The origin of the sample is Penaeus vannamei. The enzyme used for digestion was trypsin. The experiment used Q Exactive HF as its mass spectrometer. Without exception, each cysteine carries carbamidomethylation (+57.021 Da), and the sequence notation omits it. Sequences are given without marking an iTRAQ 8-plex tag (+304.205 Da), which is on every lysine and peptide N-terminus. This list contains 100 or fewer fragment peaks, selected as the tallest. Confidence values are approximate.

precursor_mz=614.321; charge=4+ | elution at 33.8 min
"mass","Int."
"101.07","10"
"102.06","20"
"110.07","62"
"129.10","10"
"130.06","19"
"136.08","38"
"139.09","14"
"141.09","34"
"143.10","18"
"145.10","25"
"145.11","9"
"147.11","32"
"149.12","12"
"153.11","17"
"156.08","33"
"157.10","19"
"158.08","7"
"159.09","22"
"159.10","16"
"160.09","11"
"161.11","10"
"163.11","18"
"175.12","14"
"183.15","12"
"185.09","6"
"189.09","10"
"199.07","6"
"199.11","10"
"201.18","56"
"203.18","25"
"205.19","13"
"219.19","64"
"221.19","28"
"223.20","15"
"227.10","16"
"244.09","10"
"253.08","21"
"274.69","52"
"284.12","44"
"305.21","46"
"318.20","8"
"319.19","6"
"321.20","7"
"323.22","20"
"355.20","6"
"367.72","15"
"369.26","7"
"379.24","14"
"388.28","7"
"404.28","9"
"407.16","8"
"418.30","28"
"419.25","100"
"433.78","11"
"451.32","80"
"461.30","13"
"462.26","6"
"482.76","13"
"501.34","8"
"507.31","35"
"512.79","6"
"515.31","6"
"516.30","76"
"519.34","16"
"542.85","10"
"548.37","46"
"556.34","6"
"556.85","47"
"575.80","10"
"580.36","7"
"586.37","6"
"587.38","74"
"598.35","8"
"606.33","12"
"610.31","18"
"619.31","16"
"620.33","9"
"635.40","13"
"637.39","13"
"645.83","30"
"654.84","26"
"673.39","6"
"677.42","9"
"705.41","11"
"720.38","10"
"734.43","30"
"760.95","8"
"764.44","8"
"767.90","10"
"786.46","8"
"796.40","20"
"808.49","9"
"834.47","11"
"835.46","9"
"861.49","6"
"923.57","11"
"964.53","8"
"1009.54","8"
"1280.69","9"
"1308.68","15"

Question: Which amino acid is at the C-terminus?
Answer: Lysine [K].

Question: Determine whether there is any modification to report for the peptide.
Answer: No, none to report.

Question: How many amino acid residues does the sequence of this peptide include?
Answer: The peptide is 16 residues long.

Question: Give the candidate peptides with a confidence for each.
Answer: RPDYQWSAPEGVESPK (confidence 90%)

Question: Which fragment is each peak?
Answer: 101.07 imm. Q, 102.06 imm. E, 136.08 imm. Y, 159.09 imm. W, 274.69 y2²⁺, 284.12 PEG internal, 318.20 y3²⁺, 407.16 DYQ internal, 451.32 y1, 482.76 b5²⁺, 548.37 y2, 575.80 b6²⁺, 610.31 b7-H2O²⁺, 619.31 b7²⁺, 635.40 y3, 645.83 b8-H2O²⁺, 654.84 b8²⁺, 673.39 b3, 764.44 y4, 796.40 b11²⁺, 964.53 b5, 1308.68 b8

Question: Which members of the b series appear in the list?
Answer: b3, b5, b6, b7, b8 and b11.

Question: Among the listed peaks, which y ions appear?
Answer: y1, y2, y3 and y4.

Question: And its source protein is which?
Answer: Cysteine--tRNA ligase, cytoplasmic (C7M84_014394, A0A3R7QHD6), residues 4 to 19.

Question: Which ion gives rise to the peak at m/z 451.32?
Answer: The annotation at m/z 451.32 is y1, which stands for the last residue (K), charge 1+.